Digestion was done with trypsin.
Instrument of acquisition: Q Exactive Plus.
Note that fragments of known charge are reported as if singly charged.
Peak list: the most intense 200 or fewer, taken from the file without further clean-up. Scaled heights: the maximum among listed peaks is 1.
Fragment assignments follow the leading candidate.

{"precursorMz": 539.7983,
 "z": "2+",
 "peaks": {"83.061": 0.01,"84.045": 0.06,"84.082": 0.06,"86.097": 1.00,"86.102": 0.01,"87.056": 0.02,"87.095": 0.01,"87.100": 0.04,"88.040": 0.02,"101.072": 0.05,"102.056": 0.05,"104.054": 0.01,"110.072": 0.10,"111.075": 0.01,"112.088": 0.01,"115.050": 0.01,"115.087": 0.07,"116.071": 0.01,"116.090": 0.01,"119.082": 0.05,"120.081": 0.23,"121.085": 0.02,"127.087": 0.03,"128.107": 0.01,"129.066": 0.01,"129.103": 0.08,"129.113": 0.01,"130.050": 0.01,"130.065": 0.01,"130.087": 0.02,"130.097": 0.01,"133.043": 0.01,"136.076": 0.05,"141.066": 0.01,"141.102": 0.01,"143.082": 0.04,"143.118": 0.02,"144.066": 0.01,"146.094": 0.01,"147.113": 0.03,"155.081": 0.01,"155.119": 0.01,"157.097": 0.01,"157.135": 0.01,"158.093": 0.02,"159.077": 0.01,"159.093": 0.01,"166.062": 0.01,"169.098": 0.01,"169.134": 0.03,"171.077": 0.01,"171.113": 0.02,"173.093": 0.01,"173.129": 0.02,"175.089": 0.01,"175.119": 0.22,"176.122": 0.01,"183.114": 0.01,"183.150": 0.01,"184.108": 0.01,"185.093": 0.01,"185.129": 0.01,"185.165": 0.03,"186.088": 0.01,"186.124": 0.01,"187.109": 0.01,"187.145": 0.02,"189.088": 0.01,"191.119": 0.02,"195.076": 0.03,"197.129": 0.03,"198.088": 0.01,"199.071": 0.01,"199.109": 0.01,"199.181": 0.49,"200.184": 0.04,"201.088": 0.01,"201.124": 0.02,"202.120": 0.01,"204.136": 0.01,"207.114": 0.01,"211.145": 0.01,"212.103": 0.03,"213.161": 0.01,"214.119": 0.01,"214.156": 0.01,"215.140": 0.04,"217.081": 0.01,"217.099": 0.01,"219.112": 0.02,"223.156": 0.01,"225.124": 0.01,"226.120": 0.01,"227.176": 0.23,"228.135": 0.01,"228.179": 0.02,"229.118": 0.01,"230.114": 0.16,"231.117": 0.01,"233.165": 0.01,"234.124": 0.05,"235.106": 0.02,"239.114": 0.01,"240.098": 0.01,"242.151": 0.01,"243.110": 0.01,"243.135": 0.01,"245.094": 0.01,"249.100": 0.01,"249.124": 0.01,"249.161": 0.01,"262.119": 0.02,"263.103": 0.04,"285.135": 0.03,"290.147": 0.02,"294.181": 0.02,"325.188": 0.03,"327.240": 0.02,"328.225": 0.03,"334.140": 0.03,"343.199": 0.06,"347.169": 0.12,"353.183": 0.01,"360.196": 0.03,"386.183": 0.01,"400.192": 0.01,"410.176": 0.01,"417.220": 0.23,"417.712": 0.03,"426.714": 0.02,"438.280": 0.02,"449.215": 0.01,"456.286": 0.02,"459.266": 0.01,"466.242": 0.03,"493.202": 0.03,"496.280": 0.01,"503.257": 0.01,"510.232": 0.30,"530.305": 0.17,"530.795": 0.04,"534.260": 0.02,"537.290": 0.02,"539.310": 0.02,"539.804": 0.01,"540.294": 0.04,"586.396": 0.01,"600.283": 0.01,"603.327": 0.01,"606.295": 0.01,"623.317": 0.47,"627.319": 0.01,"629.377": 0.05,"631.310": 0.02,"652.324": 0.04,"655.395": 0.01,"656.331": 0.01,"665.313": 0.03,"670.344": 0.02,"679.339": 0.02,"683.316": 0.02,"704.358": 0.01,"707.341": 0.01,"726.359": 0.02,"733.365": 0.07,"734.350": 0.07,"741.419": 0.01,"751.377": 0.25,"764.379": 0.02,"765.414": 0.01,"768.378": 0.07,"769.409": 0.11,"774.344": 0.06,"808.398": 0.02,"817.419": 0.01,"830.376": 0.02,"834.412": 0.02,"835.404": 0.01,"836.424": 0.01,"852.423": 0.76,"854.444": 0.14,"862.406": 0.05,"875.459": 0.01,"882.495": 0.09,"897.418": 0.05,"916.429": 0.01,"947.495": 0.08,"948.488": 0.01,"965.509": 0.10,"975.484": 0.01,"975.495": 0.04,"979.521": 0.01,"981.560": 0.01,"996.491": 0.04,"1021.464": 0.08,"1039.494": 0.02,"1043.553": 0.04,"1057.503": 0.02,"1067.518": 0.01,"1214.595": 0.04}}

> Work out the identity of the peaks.
  84.045 imm Q-NH3
  86.097 imm L/I
  88.040 imm D
  101.072 imm Q
  112.088 imm R-NH3
  129.113 imm R
  136.076 imm Y
  158.093 y1-NH3+
  175.119 y1+
  176.122 y1+ 13C
  187.145 internal LT-CO
  197.129 internal LT-H2O
  199.181 a2+
  200.184 a2+ 13C
  202.120 internal TQ-CO
  212.103 internal TQ-H2O
  214.156 internal QL-CO
  215.140 internal LT
  227.176 b2+
  228.179 b2+ 13C
  230.114 internal TQ
  231.117 internal TQ 13C
  242.151 internal QL
  290.147 y2+
  325.188 internal LTQ-H2O
  328.225 b3+
  343.199 internal LTQ
  347.169 y3+
  417.712 y7-H2O++
  426.714 y7++
  456.286 b4+
  493.202 y4-NH3+
  510.232 y4+
  530.795 precursor-H2O++
  606.295 y5-NH3+
  623.317 y5+
  733.365 y6-H2O+
  734.350 y6-NH3+
  751.377 y6+
  834.412 y7-H2O+
  835.404 y7-NH3+
  852.423 y7+
  947.495 y8-H2O+
  965.509 y8+

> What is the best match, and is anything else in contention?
{"LLTQLYGDR": "almost certain, 99%"}

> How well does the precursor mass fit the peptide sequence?
From the calculated m/z, 539.7982, an error of +0.2 ppm follows.

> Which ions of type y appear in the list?
y1, y2, y3, y4, y5, y6, y7 and y8.